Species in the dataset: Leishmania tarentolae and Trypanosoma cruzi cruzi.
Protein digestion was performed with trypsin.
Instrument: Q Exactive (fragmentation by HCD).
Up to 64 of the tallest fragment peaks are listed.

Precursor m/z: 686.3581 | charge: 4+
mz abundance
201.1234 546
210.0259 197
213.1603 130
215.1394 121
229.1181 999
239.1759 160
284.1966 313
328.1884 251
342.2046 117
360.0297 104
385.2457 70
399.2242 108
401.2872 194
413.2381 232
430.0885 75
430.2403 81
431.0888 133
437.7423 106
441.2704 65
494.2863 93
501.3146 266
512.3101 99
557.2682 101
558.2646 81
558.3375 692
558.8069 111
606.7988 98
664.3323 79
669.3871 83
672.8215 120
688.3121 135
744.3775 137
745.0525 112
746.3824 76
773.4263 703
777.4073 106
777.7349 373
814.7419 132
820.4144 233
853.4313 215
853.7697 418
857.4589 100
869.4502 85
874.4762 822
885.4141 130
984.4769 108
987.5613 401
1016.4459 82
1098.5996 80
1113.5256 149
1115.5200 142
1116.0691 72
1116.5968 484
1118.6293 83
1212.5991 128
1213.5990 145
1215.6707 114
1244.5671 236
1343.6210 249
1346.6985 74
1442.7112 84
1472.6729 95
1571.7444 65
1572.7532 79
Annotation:
m/z 501.31: y4
m/z 558.34: y5 +G
m/z 773.43: y7 +SQ
m/z 874.48: y8 +T
m/z 437.74: y8²⁺
m/z 987.56: y9 +L
m/z 494.29: y9²⁺
m/z 1116.60: y10 +E
m/z 558.81: y10²⁺
m/z 1215.67: y11 +V
m/z 1346.70: y12 +M
m/z 1116.07: y19²⁺
m/z 744.38: y19³⁺
m/z 777.41: y20³⁺ +V
m/z 820.41: y21³⁺ +E
m/z 853.43: y22³⁺ +V
m/z 284.20: b3 +ALV
m/z 413.24: b4 +E
m/z 512.31: b5 +V
m/z 857.46: y8-NH3
m/z 1098.60: y10-H2O
m/z 1572.75: y14-H2O
m/z 385.25: a4
m/z 201.12: int(VE-CO)
m/z 213.16: int(LV)
m/z 215.14: int(LT)
m/z 229.12: int(VE)
m/z 328.19: int(VEV)
m/z 342.20: int(LVE)
m/z 441.27: int(LVEV)
m/z 853.77: y22³⁺ 13C
First choice: ALVEVLQNREEDMVELTSQGPTRK
Confidence in the match: 0.99
Other possibilities: none found
Modifications: none
Theoretical neutral mass: 2741.4018 Da
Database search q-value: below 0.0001
From protein: Pentacotripeptide-repeat region of PRORP domain-containing protein (LtaPh_2017200, A0A640KET7)
Location: 904-927
Precursor neutral mass: 2741.403 Da
Order taken from the database: A1-L2, L6-D12, S18-Q19, P21-K24